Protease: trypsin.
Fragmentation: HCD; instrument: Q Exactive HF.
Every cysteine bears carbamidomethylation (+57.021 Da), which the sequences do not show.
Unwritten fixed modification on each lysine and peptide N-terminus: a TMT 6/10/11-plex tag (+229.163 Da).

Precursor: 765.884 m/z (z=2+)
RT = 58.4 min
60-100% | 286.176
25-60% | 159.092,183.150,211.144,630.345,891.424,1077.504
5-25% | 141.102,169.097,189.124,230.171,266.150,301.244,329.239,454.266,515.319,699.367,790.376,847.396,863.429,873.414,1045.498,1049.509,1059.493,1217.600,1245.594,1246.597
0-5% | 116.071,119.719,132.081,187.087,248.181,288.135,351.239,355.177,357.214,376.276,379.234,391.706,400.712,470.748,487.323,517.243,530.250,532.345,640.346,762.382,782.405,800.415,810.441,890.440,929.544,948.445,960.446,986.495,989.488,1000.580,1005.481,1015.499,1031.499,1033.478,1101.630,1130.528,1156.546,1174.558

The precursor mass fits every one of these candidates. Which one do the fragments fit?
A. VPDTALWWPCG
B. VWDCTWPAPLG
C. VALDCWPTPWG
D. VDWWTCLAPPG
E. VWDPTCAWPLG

B, VWDCTWPAPLG.

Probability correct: 99%
Fragment matches: 141.10 is int(PA-CO), 159.09 is imm W, 169.10 is int(PA), 183.15 is int(PL-CO), 189.12 is y2, 211.14 is int(PL), 230.17 is whole tag, 266.15 is int(PAP), 286.18 is y3, 288.14 is int(TW), 301.24 is a1, 329.24 is b1, 355.18 is int(WPA), 357.21 is y4, 379.23 is int(PAPL), 454.27 is y5, 487.32 is a2, 515.32 is b2, 630.35 is b3, 640.35 is y6, 762.38 is a4, 790.38 is b4, 863.43 is a5, 873.41 is b5-H2O, 891.42 is b5, 1049.51 is a6, 1059.49 is b6-H2O, 1077.50 is b6, 1156.55 is b7-H2O, 1174.56 is b7, 1217.60 is a8, 1245.59 is b8, 1246.60 is b8 13C